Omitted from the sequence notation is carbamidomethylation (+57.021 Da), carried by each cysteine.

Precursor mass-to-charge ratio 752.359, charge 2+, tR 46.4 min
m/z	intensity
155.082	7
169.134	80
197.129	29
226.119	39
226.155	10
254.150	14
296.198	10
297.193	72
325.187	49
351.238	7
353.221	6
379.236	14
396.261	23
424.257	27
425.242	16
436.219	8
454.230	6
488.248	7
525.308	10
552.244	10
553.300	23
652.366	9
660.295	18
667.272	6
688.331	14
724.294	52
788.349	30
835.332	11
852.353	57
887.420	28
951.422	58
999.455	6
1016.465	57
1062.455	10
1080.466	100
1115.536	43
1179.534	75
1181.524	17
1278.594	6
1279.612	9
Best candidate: AGPVVEVQGDEM(ox)TR (prob. 99%)
Elemental formula: C61H102N18O24S
Precursor neutral mass: 1502.703 Da
Order not shown by the fragments: A1-G2, E11-R14
Fragment assignments: y4 552.244, y5 +D 667.272, y6 +G 724.294, y7 +Q 852.353, y8 +V 951.422, y9 +E 1080.466, y10 +V 1179.534, y11 +V 1278.594, y12^2 +P 688.331, b3 +AGP 226.119, b4 +V 325.187, b5 +V 424.257, b6 +E 553.300, b7 +V 652.366, y4-64 488.248, y6-64 660.295, y7-64 788.349, y7-17 835.332, y8-64 887.420, y9-64 1016.465, y9-18 1062.455, y10-64 1115.536, a4 297.193, a5 396.261, a6 525.308, internal GP 155.082, internal PV-28 169.134, internal PV 197.129, internal GPV 254.150, internal PVV 296.198, internal GPVV 353.221, internal PVVE 425.242

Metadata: The study covers Ramazzottius varieornatus and Hypsibius exemplaris. Two tardigrade species with different desiccation tolerance were compared by proteomics of their isolated storage cells, aiming to identify protein differences that could explain the tolerance disparity. Storage cells were isolated from starved adult animals of each species. Experimental condition: material: storage cells; treatment: starved 48 h. Proteolytic enzyme: trypsin. Spectra from Orbitrap Exploris 480, fragmentation method HCD.